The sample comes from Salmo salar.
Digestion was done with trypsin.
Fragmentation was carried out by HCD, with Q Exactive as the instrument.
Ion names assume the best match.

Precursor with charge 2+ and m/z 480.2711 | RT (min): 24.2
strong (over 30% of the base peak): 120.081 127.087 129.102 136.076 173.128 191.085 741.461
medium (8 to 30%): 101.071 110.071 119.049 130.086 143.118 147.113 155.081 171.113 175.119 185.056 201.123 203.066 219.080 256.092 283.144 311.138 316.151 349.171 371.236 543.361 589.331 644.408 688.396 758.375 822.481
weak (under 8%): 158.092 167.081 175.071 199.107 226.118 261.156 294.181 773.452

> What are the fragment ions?
175.119 (y1); 543.361 (y5); 644.408 (y6); 741.461 (y7); 371.236 (y7^2); 219.080 (b2); 158.092 (y1-NH3); 155.081 (b2-CH4SO); 191.085 (a2)

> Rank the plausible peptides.
M(ox)APTALALR
Confidence: high, 99%

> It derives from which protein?
Complement C4 (LOC106573398, A0ABM3EVL7), residues 1007 to 1015.

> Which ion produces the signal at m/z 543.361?
The peak at m/z 543.361 is y5: the last 5 residues (ALALR), charge 1+.

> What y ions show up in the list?
y1, y5, y6 and y7.